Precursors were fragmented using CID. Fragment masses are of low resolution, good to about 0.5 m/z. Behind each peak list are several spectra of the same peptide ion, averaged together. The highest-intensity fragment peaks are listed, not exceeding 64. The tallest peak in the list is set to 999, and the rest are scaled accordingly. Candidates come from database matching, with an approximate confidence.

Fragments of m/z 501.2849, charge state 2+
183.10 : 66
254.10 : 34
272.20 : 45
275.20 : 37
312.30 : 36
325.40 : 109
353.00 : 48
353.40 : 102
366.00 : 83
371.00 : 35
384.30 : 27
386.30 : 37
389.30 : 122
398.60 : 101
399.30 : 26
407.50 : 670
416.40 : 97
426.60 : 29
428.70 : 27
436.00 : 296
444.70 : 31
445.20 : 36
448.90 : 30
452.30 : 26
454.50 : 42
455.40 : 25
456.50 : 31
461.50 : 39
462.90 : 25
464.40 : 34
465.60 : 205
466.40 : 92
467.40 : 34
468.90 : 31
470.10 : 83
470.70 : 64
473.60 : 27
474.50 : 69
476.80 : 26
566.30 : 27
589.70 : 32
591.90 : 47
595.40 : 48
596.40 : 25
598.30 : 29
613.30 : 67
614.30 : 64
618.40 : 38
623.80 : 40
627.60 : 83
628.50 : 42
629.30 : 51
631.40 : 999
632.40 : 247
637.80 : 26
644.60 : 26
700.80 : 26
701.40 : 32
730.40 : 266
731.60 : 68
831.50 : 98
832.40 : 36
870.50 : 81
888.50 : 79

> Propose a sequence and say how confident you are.
1) LGTVEINGAK (0.99)

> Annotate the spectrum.
254.10 b3-H2O, 272.20 b3, 275.20 y3, 366.00 y7++, 389.30 y4, 407.50 y8-H2O++, 416.40 y8++, 436.00 y9-H2O++, 595.40 b6-H2O, 596.40 b6-H2O 13C, 631.40 y6, 632.40 y6 13C, 730.40 y7, 731.60 y7 13C, 831.50 y8, 832.40 y8 13C, 870.50 y9-H2O, 888.50 y9